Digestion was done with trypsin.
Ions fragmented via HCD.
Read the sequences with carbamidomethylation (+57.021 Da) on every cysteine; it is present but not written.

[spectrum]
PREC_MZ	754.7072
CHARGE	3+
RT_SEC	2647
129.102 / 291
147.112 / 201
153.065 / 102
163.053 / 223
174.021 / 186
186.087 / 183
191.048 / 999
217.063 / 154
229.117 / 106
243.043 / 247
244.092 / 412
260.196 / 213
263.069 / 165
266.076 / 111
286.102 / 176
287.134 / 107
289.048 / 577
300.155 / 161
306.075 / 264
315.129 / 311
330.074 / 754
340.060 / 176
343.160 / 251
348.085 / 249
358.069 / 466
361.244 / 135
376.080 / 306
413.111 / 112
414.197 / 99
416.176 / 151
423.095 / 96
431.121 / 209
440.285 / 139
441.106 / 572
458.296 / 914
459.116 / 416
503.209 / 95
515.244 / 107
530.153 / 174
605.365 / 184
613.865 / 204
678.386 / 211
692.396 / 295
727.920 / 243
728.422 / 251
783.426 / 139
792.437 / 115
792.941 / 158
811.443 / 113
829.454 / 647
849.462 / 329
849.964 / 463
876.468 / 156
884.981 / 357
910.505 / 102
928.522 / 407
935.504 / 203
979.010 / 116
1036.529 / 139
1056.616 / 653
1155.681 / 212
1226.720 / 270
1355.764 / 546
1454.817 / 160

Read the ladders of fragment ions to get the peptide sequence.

For precursor m/z 754.7072 and charge 3+: neutral mass 2261.100 Da.

y ions in order from the C-terminus, measured from water plus a proton (19.018):
y1 147.112: +128.094 = K
y2 260.196: +113.084 = L/I
y3 361.244: +101.048 = T
y4 458.296: +97.052 = P
y5 605.365: +147.069 = F
y6 692.396: +87.031 = S
y7 829.454: +137.058 = H
y8 928.522: +99.068 = V
y9 1056.616: +128.094 = K
y10 1155.681: +99.065 = V
y11 1226.720: +71.039 = A
y12 1355.764: +129.044 = E
From the final y ion to the full peptide (MH+): 906.34 = an unassigned stretch

b fragments, read from the N-terminus, starting with one proton (1.007):
b1 191.048: +190.041 = M(+15.99) with the terminal +43.01
b2 306.075: +115.027 = D

b 306.075 plus y 1355.764 differs from the neutral mass plus two protons by 601.28 = an unassigned stretch

Combined: (carb)-M(ox)D[601.28 Da]EAVKVHSFPTLK. These steps give only the mass of each gap. Each L may be isoleucine.

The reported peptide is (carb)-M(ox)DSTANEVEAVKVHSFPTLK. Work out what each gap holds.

601.28 = STANEV (calculated 601.271)
Calculated mass 2261.100 Da; observed 2261.100 Da.

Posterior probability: 0.99
Peak identities: {"129.102": "y1-H2O", "147.112": "y1", "163.053": "a1", "186.087": "int. AN", "191.048": "b1", "229.117": "int. EV", "244.092": "int. NE", "260.196": "y2", "287.134": "int. TAN", "300.155": "int. VEA", "306.075": "b2", "315.129": "int. ANE", "343.160": "int. NEV", "361.244": "y3", "414.197": "int. ANEV", "416.176": "int. TANE", "440.285": "y4-H2O", "458.296": "y4", "605.365": "y5", "613.865": "y11^2+", "678.386": "y12^2+", "692.396": "y6", "727.920": "y13^2+", "728.422": "y13^2+ M+1", "792.437": "y14^2+", "792.941": "y14^2+ M+1", "811.443": "y7-H2O", "829.454": "y7", "849.462": "y15^2+", "849.964": "y15^2+ M+1", "876.468": "y16-NH3^2+", "884.981": "y16^2+", "910.505": "y8-H2O", "928.522": "y8", "935.504": "y17^2+", "1036.529": "y19^2+", "1056.616": "y9", "1155.681": "y10", "1226.720": "y11", "1355.764": "y12"}